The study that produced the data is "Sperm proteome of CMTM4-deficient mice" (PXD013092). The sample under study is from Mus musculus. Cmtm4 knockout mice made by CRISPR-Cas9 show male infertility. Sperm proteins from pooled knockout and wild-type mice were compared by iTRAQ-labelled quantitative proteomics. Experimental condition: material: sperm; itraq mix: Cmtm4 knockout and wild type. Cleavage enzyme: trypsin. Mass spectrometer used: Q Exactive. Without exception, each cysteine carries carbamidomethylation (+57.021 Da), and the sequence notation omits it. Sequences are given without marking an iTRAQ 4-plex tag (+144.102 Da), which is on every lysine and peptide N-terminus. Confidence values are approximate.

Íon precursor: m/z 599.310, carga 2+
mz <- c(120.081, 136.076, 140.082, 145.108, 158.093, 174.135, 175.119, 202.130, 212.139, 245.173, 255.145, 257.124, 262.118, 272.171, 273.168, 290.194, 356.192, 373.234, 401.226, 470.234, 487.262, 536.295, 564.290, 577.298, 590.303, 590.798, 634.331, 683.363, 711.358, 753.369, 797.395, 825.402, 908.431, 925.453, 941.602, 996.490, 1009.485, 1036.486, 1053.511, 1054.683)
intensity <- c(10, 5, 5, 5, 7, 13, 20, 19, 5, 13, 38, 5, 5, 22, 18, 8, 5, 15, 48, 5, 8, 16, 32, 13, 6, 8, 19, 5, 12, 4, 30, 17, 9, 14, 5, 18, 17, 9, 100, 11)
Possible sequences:
* GAQYFNTPR (high)
Molecular formula: C51[13C]3H80N15[15N]O15
Intensity explained: 71%
Bonds covered: 8 of 8
Protein: Calicin (Ccin, Q8CDE2)
Precursor neutral mass: 1196.605 Da
Order taken from the database: none
Ion assignments:
imm F: 120.081
imm Y: 136.076
whole tag: 145.108
y1-NH3: 158.093
a1: 174.135
y1: 175.119
b1: 202.130
a2: 245.173
y2-NH3: 255.145
int FN: 262.118
y2: 272.171
b2: 273.168
y3-NH3: 356.192
a3: 373.234
b3: 401.226
y4-NH3: 470.234
y4: 487.262
a4: 536.295
b4: 564.290
p-H2O++: 590.303
p-NH3++: 590.798
y5: 634.331
a5: 683.363
b5: 711.358
y6: 797.395
b6: 825.402
b7-H2O: 908.431
y7: 925.453
y8: 996.490